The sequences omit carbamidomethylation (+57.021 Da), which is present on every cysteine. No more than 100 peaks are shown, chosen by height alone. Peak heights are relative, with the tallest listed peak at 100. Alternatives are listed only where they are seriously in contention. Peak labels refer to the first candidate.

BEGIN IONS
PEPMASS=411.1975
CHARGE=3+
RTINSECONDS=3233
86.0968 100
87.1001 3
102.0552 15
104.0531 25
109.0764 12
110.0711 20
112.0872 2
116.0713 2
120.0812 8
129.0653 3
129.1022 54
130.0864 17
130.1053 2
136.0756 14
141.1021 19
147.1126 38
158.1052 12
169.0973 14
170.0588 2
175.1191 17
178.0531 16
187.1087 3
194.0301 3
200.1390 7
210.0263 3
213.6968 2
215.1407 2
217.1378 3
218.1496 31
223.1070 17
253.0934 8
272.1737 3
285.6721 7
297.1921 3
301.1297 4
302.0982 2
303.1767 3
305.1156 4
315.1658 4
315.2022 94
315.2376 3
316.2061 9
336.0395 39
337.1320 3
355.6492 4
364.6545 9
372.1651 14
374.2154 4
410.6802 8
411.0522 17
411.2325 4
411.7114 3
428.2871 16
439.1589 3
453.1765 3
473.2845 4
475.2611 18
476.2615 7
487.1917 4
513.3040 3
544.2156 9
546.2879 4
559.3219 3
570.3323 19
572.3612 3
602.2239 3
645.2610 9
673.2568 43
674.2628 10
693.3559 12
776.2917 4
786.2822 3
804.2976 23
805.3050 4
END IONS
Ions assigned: y1 (147.1126), y2 (218.1496), y3 (315.2022), y3(2+) (158.1052), y4 (428.2871), y5 (559.3219), b3 (372.1651), b4 (487.1917), b5 (544.2156), b6 (673.2568), b6(2+) (337.1320), b7 (804.2976), y1-H2O (129.1022), y1-NH3 (130.0864), y2-H2O (200.1390), y3-H2O (297.1921), b7-H2O (786.2822), a6 (645.2610), int(PA-CO) (141.1021), int(PA) (169.0973), int(HN(deam)) (253.0934), int(YH) (301.1297), int(N(deam)GE) (302.0982), int(HN(deam)GE) (439.1589), immonium L/I (86.0968), immonium E (102.0552), immonium M (104.0531), immonium H (110.0711), immonium Y (136.0756), immonium L/I M+1 (87.1001), y1-H2O M+1 (130.1053), y3 M+1 (316.2061), b6 M+1 (674.2628), b7 M+1 (805.3050)
Shortlist: {"AYHN(deam)GEMLPAK": 0.98}
Formula: C54H82N14O17S | Cleavages seen: 8 of 10 | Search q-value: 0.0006

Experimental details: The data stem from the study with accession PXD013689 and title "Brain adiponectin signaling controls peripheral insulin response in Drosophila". Sample from Drosophila melanogaster. Sample conditions: material: whole larvae lysate; extract: anti-Myc immunoprecipitation. Cleaved with trypsin. Acquired on Q Exactive.